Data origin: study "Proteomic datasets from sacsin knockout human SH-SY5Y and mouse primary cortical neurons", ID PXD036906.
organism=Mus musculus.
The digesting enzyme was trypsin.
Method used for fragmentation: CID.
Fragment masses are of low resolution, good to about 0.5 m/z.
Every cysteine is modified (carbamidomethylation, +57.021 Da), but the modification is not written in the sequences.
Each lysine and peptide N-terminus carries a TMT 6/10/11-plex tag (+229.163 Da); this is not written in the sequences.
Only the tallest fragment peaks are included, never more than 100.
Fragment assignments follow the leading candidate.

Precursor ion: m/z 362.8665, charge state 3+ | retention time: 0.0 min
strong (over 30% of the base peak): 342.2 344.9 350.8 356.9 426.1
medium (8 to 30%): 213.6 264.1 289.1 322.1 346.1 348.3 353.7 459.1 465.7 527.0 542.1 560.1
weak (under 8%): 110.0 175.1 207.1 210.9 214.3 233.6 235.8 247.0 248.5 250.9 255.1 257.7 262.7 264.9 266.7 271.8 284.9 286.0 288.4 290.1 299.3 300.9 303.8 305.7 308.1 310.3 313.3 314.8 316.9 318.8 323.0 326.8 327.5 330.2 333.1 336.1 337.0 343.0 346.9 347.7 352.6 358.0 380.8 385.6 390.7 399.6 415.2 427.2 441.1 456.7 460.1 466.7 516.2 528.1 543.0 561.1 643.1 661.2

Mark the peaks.
  175.1 y(1)+
  289.1 y(2)+
  426.1 y(3)+
  213.6 y(3)++
  527.0 y(4)+
  264.1 y(4)++
  314.8 y(5)++
  459.1 b(3)+
  560.1 b(4)+
  661.2 b(5)+
  399.6 b(6)++
  456.7 b(7)++
  441.1 b(3)-H2O+
  542.1 b(4)-H2O+
  322.1 b(5)-H2O++
  356.9 p-H2O+++
  427.2 y(3)+ M+1
  460.1 b(3)+ M+1
  528.1 y(4)+ M+1
  543.0 b(4)-H2O+ M+1
  561.1 b(4)+ M+1

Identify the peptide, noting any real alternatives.
1) AGTTTHNR	very high, 99%

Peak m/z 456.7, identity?
m/z 456.7 corresponds to b(7)++, i.e. the first 7 residues (AGTTTHN), charge 2+.

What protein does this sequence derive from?
Polyhomeotic-like protein 2 (Phc2, Q9QWH1), residues 682 to 689.

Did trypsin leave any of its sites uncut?
No.